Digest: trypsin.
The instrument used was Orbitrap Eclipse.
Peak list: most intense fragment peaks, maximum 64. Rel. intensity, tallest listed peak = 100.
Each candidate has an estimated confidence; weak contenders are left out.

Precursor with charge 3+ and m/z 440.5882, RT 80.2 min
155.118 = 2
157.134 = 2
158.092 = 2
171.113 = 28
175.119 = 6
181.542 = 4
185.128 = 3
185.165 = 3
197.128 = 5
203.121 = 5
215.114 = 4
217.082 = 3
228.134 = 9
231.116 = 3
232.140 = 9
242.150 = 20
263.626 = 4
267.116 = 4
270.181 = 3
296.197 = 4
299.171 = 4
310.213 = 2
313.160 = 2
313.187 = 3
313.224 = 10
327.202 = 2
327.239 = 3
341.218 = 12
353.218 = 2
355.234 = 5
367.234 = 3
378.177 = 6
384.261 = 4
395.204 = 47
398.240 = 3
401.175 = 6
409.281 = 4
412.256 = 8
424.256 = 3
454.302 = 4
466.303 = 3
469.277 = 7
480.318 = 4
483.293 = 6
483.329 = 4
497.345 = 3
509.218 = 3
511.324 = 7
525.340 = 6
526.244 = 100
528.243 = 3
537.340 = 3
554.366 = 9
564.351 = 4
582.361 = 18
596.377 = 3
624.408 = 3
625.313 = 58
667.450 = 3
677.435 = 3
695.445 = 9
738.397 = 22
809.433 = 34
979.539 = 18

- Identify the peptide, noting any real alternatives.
  * GLAVGIALVMYGR, probability 99%

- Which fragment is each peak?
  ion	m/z
y1 +R	175.12
y2 +G	232.14
y3 +Y	395.20
y4 +M	526.24
y4^2	263.63
y5 +V	625.31
y5^2	313.16
y6 +L	738.40
y7 +A	809.43
y9 +GI	979.54
b2 +GL	171.11
b3 +A	242.15
b4 +V	341.22
b5 +G	398.24
b6 +I	511.32
b7 +A	582.36
b8 +L	695.45
y1-NH3	158.09
y2-NH3	215.11
y3-NH3	378.18
y4-NH3	509.22
b7-H2O	564.35
b8-H2O	677.44
a4	313.22
a6	483.33
a7	554.37
a8	667.45
int. LA-CO	157.13
int. LA	185.13
int. VM-CO	203.12
int. AVG	228.13
int. VM	231.12
int. VGI	270.18
int. GIAL	355.23

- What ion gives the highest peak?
  m/z 526.244, ion y4, the last 4 residues (MYGR), charge 1+.

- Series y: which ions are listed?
  y1, y2, y3, y4, y5, y6, y7 and y9.